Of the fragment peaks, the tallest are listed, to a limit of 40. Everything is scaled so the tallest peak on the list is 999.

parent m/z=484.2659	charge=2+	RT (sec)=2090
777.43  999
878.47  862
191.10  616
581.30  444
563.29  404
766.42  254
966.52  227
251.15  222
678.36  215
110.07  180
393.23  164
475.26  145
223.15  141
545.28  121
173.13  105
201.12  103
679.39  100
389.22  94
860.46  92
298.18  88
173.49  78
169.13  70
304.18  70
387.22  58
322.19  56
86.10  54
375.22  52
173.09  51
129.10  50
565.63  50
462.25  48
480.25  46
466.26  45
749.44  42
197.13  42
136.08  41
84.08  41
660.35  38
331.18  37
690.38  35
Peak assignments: y2 = 191.10 | y4 = 387.22 | b2 = 251.15 | b3 = 322.19 | b4 = 393.23 | b5 = 480.25 | b6 = 581.30 | b7 = 678.36 | b8 = 777.43 | b8(2+) = 389.22 | b9 = 878.47 | y2-H2O = 173.09 | b3-H2O = 304.18 | b5-H2O = 462.25 | b6-H2O = 563.29 | b7-H2O = 660.35 | b9-H2O = 860.46 | a2 = 223.15 | precursor-H2O(2+) = 475.26 | int PV-CO = 169.13 | int VT-CO = 173.13 | int PV = 197.13 | int VT = 201.12 | int TPV = 298.18 | Imm-L/I = 86.10 | Imm-H = 110.07
Sequence: HLAASTPVTA
Match confidence: confident
Other contenders: none
Modifications: none | Formula: C42H70N12O14 | Calculated mass: 966.5134 Da | Mass error: +3.9 ppm | Backbone bonds with an ion: 8 of 9

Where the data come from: Origin (species): Homo sapiens. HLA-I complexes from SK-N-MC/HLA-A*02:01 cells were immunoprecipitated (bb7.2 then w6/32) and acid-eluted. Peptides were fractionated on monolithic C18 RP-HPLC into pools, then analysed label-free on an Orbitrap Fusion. Sample details: run type: fraction series; strain: SK-N-MC expressing HLA-A*02:01; material: cells; health: Ewing sarcoma; treatment: untreated; extract: HLA class I peptides (bb7.2 immunoprecipitation); fraction: 1. The workflow contained no protease digestion step. The mass spectrometer used for acquisition was Orbitrap Fusion.